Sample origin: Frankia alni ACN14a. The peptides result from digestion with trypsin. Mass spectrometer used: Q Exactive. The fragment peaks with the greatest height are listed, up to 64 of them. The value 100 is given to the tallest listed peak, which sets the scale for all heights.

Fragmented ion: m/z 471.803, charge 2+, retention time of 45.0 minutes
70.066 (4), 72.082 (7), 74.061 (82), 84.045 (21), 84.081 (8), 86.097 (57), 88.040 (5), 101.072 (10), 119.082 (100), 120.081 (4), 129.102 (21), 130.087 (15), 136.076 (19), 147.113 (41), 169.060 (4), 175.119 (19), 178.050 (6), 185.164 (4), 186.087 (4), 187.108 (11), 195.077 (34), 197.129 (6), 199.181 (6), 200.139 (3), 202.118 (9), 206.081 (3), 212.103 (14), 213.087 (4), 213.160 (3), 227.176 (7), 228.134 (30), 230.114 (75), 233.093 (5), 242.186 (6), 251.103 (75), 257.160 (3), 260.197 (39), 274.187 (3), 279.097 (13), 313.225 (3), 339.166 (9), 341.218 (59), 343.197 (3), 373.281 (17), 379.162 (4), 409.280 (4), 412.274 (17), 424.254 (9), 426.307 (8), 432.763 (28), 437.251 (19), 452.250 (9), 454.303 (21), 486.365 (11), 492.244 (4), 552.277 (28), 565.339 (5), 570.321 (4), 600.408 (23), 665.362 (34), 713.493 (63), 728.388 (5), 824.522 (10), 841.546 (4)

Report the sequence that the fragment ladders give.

The precursor m/z of 471.803 at charge 2+ translates to a neutral mass of 941.591 Da.

y series, C-terminal end first, starting from the mass of water plus a proton (19.018):
y1 147.113: +128.095 = K
y2 260.197: +113.084 = L/I
y3 373.281: +113.084 = L/I
y4 486.365: +113.084 = L/I
y5 600.408: +114.043 = N
y6 713.493: +113.085 = L/I
y7 841.546: +128.053 = Q
MH+ minus the last y ion: 101.05 = T

Reading from the N-terminal end, the b series starts at a proton (1.007):
b2 230.114: +229.107 = a mass that would fit Q + T
b3 343.197: +113.083 = L/I
b5 570.321: +227.124 = a mass that would fit A + R, or L/I + N, or Q + V
Difference between MH+ less water and the last b ion: 354.27 = a gap, not read here

TQLNLILK matches; calculated mass 941.591 Da. The mass differences alone cannot distinguish L from I.

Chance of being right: 99%
What each peak is:
- a1, 74.061
- immonium Q-NH3, 84.045
- immonium K-NH3, 84.081
- immonium L/I, 86.097
- immonium Q, 101.072
- y1-H2O, 129.102
- y1-NH3, 130.087
- y1, 147.113
- a2, 202.118
- b2-H2O, 212.103
- b2-NH3, 213.087
- b2, 230.114
- y2-H2O, 242.186
- y2, 260.197
- internal LNL, 341.218
- b3, 343.197
- y3, 373.281
- internal LNLI, 454.303
- y4, 486.365
- b5, 570.321
- y5, 600.408
- y6, 713.493
- y7-NH3, 824.522
- y7, 841.546